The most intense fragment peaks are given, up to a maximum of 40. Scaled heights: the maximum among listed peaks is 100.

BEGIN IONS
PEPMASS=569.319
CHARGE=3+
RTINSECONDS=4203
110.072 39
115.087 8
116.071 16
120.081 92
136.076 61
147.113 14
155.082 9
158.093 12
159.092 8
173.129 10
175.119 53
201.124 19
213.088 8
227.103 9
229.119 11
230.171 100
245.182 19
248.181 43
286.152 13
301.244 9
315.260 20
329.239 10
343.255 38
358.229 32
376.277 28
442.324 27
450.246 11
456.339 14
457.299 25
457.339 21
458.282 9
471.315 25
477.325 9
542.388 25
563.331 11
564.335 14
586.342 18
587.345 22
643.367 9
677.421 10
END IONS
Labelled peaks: 120.081 immonium F, 158.093 y1-NH3, 175.119 y1, 230.171 intact tag, 286.152 y2-NH3, 358.229 b1, 450.246 y3, 471.315 b2, 563.331 y4, 586.342 b3, 643.367 b4
Match: (tmt)-QLDGQTSALLFQR, 99%
Modifications: a TMT 6/10/11-plex tag on the N-terminus; Molecular formula: C72[13C]4H125N20[15N]O23; Theoretical neutral mass: 1704.9362 Da; Share of listed intensity explained: 40%; Bond coverage: 7 of 12; Protein's organism: Drosophila melanogaster; Residues the ladder does not order: Q5-L9, F11-Q12

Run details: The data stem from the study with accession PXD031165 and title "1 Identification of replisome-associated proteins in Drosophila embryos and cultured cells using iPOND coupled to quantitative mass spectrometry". Sampled organism(s): Drosophila melanogaster. Conditions of this sample: extract: iPOND streptavidin pull-down of EdU-labelled nascent chromatin; multiplexed conditions: EdU pulse and thymidine chase replicates. Protein cleavage by trypsin. Fragmentation | HCD.